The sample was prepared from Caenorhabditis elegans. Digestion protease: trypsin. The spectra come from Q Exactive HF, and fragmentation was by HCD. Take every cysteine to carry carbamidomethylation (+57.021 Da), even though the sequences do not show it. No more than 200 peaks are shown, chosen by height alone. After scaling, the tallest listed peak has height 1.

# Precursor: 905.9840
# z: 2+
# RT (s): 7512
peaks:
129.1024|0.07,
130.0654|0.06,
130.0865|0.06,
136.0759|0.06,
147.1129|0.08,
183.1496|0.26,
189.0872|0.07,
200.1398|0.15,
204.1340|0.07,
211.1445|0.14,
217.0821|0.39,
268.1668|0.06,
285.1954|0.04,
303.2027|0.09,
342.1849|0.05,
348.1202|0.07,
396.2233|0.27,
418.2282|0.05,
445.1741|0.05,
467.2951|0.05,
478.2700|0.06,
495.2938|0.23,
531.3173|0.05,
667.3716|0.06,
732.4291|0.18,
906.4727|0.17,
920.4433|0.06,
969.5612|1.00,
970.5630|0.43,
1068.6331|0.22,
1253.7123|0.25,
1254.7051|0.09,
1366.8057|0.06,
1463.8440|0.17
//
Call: SEMPLGQVPVLEIDGVK
Certainty: secure, 99%
Matched intensity: 86%
Bonds covered: 10 of 16
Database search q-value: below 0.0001
Source protein: Probable glutathione S-transferase gst-36 (gst-36, Q09607)
Residues: 44-60
Measured neutral mass: 1809.953 Da
Peak assignments:
  147.11 y1
  303.20 y3
  418.23 y4
  531.32 y5
  969.56 y9
  1068.63 y10
  1253.71 y12
  1366.81 y13
  1463.84 y14
  732.43 y14++
  217.08 b2
  348.12 b3
  445.17 b4
  129.10 y1-H2O
  130.09 y1-NH3
  189.09 a2
  183.15 PL-CO internal
  211.14 PL internal
  268.17 PLG internal
  342.18 MPL internal
  396.22 PLGQ internal
  495.29 PLGQV internal
  667.37 PVLEID internal
  970.56 y9 isotope
  1254.71 y12 isotope